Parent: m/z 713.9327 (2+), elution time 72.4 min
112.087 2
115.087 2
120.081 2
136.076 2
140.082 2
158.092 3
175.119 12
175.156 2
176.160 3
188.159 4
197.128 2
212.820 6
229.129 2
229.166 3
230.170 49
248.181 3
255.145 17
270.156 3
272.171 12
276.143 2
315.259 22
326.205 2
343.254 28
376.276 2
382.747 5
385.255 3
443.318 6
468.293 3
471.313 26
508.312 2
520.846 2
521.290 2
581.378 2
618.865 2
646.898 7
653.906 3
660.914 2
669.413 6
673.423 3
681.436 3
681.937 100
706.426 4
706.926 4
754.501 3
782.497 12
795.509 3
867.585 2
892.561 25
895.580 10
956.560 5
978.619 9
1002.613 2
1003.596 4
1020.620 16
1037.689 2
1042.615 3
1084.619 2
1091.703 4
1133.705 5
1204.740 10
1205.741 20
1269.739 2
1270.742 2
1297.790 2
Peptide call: [TMT6plex]-IQPTLLM[Oxidation]IPR
Confidence: 0.99
Other candidates: none in contention
Matched intensity: 74%; Cleavages seen: 8 of 9; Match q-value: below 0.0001; Protein match: Serpin family G member 1 (SERPING1, F7CZW9); Position in protein: 459-468; Precursor neutral mass: 1425.851 Da; Residues whose order the peaks leave open: P3-T4
Fragment ions: 175.119 (y1), 272.171 (y2), 385.255 (y3), 956.560 (y8), 1084.619 (y9), 343.254 (b1), 471.313 (b2), 669.413 (b4), 782.497 (b5), 895.580 (b6), 1042.615 (b7), 158.092 (y1-NH3), 255.145 (y2-NH3), 468.293 (y4-CH4SO), 581.378 (y5-CH4SO), 795.509 (y7-CH4SO), 892.561 (y8-CH4SO), 1020.620 (y9-CH4SO), 978.619 (b7-CH4SO), 1091.703 (b8-CH4SO), 315.259 (a1), 443.318 (a2), 754.501 (a5), 867.585 (a6), 681.937 (precursor-CH4SO++), 112.087 (R-NH3 immonium), 230.170 (intact tag)

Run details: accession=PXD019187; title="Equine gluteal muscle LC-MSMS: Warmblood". Biological source: Equus caballus. The sample: strain: Warmblood; material: gluteus medius muscle; mixed groups: myofibrillar myopathy and control horses in one TMT10 set; extract: RIPA buffer protein extract, tryptic peptides. Proteins were digested with trypsin. Instrument: Q Exactive HF.